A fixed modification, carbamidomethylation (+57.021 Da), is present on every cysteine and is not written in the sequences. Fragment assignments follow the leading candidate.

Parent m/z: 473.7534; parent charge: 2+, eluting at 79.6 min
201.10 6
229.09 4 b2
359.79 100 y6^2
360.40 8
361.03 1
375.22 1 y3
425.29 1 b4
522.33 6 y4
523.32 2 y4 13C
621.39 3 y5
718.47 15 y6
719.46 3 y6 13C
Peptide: DLPVFREA
Chance of being right: 0.99
PTMs: none; Chemical formula: C43H67N11O13; Monoisotopic mass: 945.4920 Da; Bonds covered: 4 of 7; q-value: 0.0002; Protein match: Probable arginine--tRNA ligase, cytoplasmic (mrs1, O74781); Protein positions: 19-26; Neutral mass: 945.492 Da

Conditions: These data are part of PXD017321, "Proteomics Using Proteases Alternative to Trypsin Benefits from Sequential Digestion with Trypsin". The sample is from Schizosaccharomyces pombe OY26. Sample details: strain: oy26; material: whole cell lysate; extract: in-gel digest with AspN. The peptides come from proteins digested with Asp-N. Spectra were acquired by CID fragmentation; the instrument was LTQ Orbitrap Elite. The fragment scans are low resolution (about ±0.5 m/z).